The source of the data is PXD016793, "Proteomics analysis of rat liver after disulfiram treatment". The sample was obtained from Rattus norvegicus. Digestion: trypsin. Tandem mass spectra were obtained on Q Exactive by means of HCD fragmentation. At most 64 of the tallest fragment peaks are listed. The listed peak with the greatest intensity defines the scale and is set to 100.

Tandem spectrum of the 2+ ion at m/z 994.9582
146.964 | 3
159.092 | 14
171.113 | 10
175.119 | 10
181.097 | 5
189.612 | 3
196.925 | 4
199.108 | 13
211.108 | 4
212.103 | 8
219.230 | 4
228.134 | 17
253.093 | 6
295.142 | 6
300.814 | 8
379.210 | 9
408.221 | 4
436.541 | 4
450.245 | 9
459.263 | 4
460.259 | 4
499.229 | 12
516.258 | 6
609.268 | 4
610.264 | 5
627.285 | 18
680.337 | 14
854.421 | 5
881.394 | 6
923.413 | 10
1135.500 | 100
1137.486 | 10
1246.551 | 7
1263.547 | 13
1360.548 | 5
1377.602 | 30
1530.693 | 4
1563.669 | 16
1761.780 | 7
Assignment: LNPTWNQPDQDTEAGFR (prob. 99%)
Elemental formula: C86H125N25O30 | Share of listed intensity explained: 79% | Backbone bonds with an ion: 10 of 16 | Taxon: Rattus norvegicus
Annotated peaks: y10 = 1135.50; y12 = 1377.60; internal PTWNQ = 627.29; b2 = 228.13; y13 = 1563.67; y6 = 680.34; imm. W = 159.09; y11 = 1263.55; internal PT = 199.11; internal NPTW = 499.23; y1 = 175.12; internal PT-CO = 171.11; y8 = 923.41; y4 = 450.25; y3 = 379.21; internal NP = 212.10; y15 = 1761.78; y15²⁺ = 881.39; internal PT-H2O = 181.10; b7 = 854.42; b2-NH3 = 211.11; b4-H2O = 408.22